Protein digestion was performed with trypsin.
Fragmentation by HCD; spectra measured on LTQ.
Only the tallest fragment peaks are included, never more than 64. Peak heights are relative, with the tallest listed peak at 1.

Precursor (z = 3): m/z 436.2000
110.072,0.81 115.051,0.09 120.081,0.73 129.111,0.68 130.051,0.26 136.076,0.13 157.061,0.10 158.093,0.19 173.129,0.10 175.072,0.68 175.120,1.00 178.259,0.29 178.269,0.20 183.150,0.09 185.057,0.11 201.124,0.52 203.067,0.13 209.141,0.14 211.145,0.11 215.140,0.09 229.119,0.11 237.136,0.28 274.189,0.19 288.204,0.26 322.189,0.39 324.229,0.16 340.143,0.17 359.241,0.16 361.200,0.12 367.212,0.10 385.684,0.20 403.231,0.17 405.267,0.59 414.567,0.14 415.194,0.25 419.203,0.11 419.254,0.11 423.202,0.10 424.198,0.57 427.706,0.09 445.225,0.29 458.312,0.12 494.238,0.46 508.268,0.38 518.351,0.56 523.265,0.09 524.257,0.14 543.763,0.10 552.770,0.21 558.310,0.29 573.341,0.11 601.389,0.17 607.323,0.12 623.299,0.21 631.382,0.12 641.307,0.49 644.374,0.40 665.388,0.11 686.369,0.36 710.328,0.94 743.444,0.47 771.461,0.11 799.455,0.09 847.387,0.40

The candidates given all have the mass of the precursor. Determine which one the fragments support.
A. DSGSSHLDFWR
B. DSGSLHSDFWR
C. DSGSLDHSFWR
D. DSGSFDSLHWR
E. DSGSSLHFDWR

B

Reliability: 99%
Annotation:
- 110.072: H immonium
- 120.081: F immonium
- 158.093: y_1-NH3
- 175.072: a_2
- 175.120: y_1
- 185.057: b_2-H2O
- 203.067: b_2
- 361.200: y_2
- 415.194: y_6-H2O²⁺
- 424.198: y_6²⁺
- 508.268: y_3
- 524.257: y_8²⁺
- 543.763: y_9-H2O²⁺
- 552.770: y_9²⁺
- 623.299: y_4
- 710.328: y_5
- 847.387: y_6